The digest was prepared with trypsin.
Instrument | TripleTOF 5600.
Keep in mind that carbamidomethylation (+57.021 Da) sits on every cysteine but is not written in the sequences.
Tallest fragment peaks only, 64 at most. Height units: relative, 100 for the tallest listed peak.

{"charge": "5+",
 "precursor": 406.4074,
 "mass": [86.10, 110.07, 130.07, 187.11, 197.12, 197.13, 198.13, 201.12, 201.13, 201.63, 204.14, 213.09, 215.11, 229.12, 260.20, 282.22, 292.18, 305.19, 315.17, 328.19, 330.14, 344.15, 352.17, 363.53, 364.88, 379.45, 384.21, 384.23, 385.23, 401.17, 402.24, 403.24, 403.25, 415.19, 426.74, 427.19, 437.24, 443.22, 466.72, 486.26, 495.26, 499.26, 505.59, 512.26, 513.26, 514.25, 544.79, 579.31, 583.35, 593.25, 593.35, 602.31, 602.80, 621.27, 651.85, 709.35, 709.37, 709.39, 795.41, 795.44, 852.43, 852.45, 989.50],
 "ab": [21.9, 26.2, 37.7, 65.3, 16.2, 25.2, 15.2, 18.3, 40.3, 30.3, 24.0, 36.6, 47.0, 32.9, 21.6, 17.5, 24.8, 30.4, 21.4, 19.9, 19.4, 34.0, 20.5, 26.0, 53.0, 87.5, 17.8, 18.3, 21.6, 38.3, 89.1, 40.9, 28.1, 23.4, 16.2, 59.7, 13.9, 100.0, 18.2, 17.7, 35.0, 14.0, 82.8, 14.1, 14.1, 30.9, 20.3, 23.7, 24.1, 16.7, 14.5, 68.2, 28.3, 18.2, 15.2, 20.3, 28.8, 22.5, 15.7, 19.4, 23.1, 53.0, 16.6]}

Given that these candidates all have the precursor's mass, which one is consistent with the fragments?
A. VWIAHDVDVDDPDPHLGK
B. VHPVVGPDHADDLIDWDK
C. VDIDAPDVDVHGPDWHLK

C, i.e. VDIDAPDVDVHGPDWHLK. b and y ions matched to peaks: 1 for A, 0 for B and 12 for C.

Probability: 0.99
Interpreted peaks: y2 260.20, y4^2 292.18, y6 795.41, y7 852.43, y8 989.50, y8^2 495.26, y9^2 544.79, y9^3 363.53, y10^2 602.31, y12^2 709.35, y13^3 505.59, b2 215.11, b3 328.19, b4 443.22, b5 514.25, a2 187.11, a5 486.26, internal-PDVD 427.19, Imm-L/I 86.10, Imm-H 110.07